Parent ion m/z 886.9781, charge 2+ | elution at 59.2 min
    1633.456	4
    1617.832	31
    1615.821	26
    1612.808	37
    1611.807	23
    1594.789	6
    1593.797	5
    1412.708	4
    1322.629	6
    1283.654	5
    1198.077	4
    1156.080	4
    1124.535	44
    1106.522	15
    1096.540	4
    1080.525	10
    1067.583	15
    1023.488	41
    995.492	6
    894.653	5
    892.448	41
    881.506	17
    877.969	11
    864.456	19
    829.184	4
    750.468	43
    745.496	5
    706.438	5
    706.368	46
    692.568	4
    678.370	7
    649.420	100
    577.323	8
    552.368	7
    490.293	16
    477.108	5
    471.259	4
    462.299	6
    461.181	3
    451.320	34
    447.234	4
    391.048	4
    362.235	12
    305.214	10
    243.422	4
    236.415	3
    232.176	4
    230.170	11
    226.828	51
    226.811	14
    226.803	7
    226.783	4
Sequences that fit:
1. (+304.21)-GQSEWMTPTK(+304.21), 99%
PTMs: a TMTpro tag on the N-terminus and a TMTpro tag on K10
Theoretical neutral mass: 1771.9424 Da
Precursor error: -0.4 ppm
Matched intensity: 63%
Bond coverage: 9 of 9
Protein's organism: Bdellovibrio bacteriovorus
Precursor neutral mass: 1771.942 Da
Marked peaks:
  451.32 y1
  552.37 y2
  649.42 y3
  750.47 y4
  881.51 y5
  1067.58 y6
  1283.65 y8
  362.24 b1
  490.29 b2
  577.32 b3
  706.37 b4
  892.45 b5
  1023.49 b6
  1124.54 b7
  1322.63 b9
  1106.52 b7-18
  462.30 a2
  678.37 a4
  864.46 a5
  995.49 a6
  1096.54 a7
  877.97 precursor-18(2+)
  305.21 cleaved tag

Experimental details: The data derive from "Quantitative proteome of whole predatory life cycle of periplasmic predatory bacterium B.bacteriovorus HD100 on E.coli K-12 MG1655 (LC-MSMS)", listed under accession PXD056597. organism=Bdellovibrio bacteriovorus HD100. Recorded for this sample: strain: HD100 and K-12 MG1655; material: cell pellet; genotype: wild type; medium: Ca/HEPES buffer. The peptides come from proteins digested with trypsin. The data come from Orbitrap Fusion Lumos.